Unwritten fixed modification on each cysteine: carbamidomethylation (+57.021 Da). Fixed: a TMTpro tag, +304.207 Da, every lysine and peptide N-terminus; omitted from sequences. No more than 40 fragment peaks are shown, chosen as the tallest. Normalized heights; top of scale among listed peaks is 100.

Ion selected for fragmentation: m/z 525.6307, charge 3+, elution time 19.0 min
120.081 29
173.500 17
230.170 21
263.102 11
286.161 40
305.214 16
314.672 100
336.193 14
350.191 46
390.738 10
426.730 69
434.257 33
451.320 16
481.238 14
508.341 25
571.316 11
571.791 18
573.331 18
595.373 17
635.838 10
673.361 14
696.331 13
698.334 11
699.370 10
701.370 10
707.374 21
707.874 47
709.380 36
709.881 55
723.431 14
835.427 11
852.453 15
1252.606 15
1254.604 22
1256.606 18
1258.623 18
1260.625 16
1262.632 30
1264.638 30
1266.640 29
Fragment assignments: {"F immonium": 120.081, "whole tag": 305.214, "b(4)²⁺": 426.730, "b(1)": 434.257, "y(1)": 451.320, "y(2)": 508.341, "y(7)²⁺": 571.316, "b(2)-NH3": 573.331, "y(3)": 595.373, "y(4)": 723.431, "b(4)-NH3": 835.427, "b(4)": 852.453}
Top hit: ERFDQSGK
Confidence: 99%
Competing matches: none
Modifications: only the fixed ones; Chemical formula: C56[13C]14H113N15[15N]4O21; Monoisotopic mass: 1573.8710 Da; Taxon: Rattus norvegicus; Residues whose order the peaks leave open: R2-D4

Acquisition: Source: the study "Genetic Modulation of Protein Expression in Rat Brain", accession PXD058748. Biological source: Rattus norvegicus. The proteins underwent trypsin digestion. For these measurements the instrument was Orbitrap Fusion and fragmentation was done by HCD.